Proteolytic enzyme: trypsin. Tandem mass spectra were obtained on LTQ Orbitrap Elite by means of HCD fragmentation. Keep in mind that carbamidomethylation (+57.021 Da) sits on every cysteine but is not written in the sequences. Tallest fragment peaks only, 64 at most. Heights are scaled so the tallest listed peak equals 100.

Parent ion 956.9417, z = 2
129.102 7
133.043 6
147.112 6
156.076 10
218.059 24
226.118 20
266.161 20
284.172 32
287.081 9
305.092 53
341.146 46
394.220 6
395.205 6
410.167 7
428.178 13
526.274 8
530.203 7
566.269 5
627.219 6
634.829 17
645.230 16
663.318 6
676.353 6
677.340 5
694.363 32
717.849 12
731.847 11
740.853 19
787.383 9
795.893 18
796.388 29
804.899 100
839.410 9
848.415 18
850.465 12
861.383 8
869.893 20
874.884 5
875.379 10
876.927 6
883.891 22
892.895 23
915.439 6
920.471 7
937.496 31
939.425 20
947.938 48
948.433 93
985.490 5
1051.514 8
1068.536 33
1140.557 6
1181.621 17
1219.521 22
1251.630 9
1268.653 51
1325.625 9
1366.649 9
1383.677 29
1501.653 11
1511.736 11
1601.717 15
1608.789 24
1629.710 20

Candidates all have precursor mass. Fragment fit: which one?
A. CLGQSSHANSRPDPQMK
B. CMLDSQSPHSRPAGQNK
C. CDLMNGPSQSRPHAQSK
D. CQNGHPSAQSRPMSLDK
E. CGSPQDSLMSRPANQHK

Choose E, CGSPQDSLMSRPANQHK. The matched b and y ions number 3 for A, 3 for B, 3 for C, 3 for D and 24 for E.

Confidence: confident
Explained peaks: y1-H2O at 129.102, a1 at 133.043, y1 at 147.112, b2 at 218.059, internal PQ at 226.118, y2-H2O at 266.161, y2 at 284.172, b3-H2O at 287.081, b3 at 305.092, internal PQD at 341.146, y3-H2O at 394.220, y3-NH3 at 395.205, internal SPQD at 428.178, y4 at 526.274, b5 at 530.203, b6-H2O at 627.219, y11++ at 634.829, b6 at 645.230, y6-NH3 at 677.340, y6 at 694.363, y14-H2O++ at 795.893, y14-NH3++ at 796.388, y14++ at 804.899, y15-H2O++ at 839.410, y15++ at 848.415, y7 at 850.465, b16-H2O++ at 874.884, b16-NH3++ at 875.379, y16++ at 876.927, b16++ at 883.891, y8-NH3 at 920.471, y8 at 937.496, parent-H2O++ at 947.938, parent-NH3++ at 948.433, y9-NH3 at 1051.514, y9 at 1068.536, y10 at 1181.621, b11 at 1219.521, y11-NH3 at 1251.630, y11 at 1268.653, y12-NH3 at 1366.649, y12 at 1383.677, b14 at 1501.653, y13 at 1511.736, a15 at 1601.717, y14 at 1608.789, b15 at 1629.710